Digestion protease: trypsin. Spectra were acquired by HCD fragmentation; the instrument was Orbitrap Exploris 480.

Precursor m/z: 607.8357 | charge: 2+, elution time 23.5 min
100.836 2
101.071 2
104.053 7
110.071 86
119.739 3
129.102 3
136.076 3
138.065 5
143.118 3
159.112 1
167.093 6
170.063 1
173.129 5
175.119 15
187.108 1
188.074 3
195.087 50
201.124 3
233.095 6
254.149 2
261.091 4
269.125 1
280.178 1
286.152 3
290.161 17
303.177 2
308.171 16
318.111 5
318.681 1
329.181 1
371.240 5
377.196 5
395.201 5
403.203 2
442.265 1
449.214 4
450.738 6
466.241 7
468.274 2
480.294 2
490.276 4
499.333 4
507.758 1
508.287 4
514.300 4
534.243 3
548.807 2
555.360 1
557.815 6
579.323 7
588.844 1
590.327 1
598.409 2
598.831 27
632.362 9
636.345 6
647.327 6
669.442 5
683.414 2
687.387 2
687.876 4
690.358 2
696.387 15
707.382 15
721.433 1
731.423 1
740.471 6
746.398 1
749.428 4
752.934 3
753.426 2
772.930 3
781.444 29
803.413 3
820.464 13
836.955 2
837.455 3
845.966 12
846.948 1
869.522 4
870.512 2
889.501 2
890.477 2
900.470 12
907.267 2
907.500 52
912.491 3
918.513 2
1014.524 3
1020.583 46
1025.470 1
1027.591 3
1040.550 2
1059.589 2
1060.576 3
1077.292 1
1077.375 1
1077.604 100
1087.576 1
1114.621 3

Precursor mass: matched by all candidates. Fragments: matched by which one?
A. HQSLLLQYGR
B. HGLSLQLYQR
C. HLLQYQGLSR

Choice B, HGLSLQLYQR. b and y ions matched: 11 for A, 17 for B and 3 for C.

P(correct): 0.99
Identified fragments: immonium Q at 101.07 | immonium H at 110.07 | immonium Y at 136.08 | a2 at 167.09 | y1 at 175.12 | b2 at 195.09 | a3 at 280.18 | y2-NH3 at 286.15 | b3-H2O at 290.16 | y2 at 303.18 | b3 at 308.17 | internal SLQ at 329.18 | b4-H2O at 377.20 | b4 at 395.20 | internal LSLQ at 442.27 | y3-NH3 at 449.21 | y3 at 466.24 | a5 at 480.29 | b5-H2O at 490.28 | b5 at 508.29 | y4 at 579.32 | precursor-H2O++ at 598.83 | b6 at 636.35 | y5-NH3 at 690.36 | y5 at 707.38 | a7 at 721.43 | b7-H2O at 731.42 | b7 at 749.43 | y6 at 820.46 | y7-NH3 at 890.48 | y7 at 907.50 | b8 at 912.49 | y8 at 1020.58 | b9 at 1040.55 | y9-H2O at 1059.59 | y9-NH3 at 1060.58 | y9 at 1077.60
Probably mixed in: SINPGVIMNNR, charge 2, m/z 607.82; its peaks: b2 at 201.12 | y3 at 403.20 | y4 at 534.24 | y5 at 647.33 | y6 at 746.40 | y7 at 803.41 | y8 at 900.47